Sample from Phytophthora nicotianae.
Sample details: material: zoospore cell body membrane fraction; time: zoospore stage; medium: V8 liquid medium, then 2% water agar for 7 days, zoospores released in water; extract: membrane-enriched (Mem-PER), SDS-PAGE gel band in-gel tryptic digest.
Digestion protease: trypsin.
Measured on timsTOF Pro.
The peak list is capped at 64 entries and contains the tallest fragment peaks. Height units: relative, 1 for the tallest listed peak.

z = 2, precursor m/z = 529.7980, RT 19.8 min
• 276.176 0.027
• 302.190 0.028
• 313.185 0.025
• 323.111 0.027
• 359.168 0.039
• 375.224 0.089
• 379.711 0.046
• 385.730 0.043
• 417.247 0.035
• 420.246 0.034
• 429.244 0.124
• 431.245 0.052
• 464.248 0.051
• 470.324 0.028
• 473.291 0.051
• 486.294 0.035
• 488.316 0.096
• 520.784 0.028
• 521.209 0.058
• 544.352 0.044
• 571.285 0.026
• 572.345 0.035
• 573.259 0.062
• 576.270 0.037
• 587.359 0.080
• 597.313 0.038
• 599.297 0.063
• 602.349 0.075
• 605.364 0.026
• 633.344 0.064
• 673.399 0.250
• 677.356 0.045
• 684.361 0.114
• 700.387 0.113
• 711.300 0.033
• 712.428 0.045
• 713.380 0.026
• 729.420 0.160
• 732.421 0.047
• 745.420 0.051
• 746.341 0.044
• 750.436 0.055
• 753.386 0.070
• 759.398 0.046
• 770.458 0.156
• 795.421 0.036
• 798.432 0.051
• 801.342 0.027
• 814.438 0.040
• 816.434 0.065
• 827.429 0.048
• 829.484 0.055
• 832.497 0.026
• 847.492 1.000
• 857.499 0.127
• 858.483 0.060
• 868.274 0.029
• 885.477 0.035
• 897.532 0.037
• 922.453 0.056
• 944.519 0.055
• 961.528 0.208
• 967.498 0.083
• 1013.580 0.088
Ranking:
#1 PNPYVIVEK: 0.95
Mods: none
Chemical formula: C50H79N11O14
Monoisotopic mass: 1057.5808 Da
Precursor mass error: +0.6 ppm
Matched intensity: 37%
Bond coverage: 5 of 8
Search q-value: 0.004
Neutral mass: 1057.581 Da
Stretches of unproven order: Y4-V5, V7-K9
Fragment annotation: 375.224 (y3) | 488.316 (y4) | 520.784 (prec-H2O^2) | 571.285 (b5) | 572.345 (int PYVIV) | 684.361 (b6) | 732.421 (y6-H2O) | 750.436 (y6) | 829.484 (y7-H2O) | 847.492 (y7) | 944.519 (y8-NH3) | 961.528 (y8)